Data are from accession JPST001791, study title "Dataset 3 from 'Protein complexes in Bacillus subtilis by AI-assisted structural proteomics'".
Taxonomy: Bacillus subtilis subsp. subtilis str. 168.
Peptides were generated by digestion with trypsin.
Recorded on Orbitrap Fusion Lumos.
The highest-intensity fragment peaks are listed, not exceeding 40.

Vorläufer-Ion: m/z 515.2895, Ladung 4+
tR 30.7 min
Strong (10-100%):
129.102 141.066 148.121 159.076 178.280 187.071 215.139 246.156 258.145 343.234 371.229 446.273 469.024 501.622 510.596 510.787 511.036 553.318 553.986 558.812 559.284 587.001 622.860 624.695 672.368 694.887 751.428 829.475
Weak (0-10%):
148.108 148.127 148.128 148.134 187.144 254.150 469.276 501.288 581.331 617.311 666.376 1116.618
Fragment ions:
m/z 246.156: y2+
m/z 559.284: y5+
m/z 672.368: y6+
m/z 1116.618: y10+
m/z 558.812: y10++
m/z 622.860: y11++
m/z 666.376: y12++
m/z 694.887: y13++
m/z 751.428: y14++
m/z 501.288: y14+++
m/z 829.475: y16++
m/z 553.318: y16+++
m/z 587.001: y17+++
m/z 624.695: y18+++
m/z 187.071: b2+
m/z 159.076: a2+
m/z 510.787: precursor-H2O++++
m/z 511.036: precursor-NH3++++
m/z 187.144: internal IT-CO
m/z 215.139: internal IT
m/z 258.145: internal TGV
m/z 371.229: internal ITGV
m/z 501.622: y14+++ 13C
Candidate sequences:
  GEITGVIGSKPPHILSPEAR: 0.99
Calculated monoisotopic mass: 2057.1269 Da | Precursor error: +0.9 ppm | Matched intensity: 71% | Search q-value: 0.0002 | From protein: Putative aminopeptidase YsdC (ysdC, P94521) | Residues: 110-129 | Taxon: Bacillus subtilis | Residues the ladder does not order: G1-E2, G5-V6, P11-I14, S16-E18, A19-R20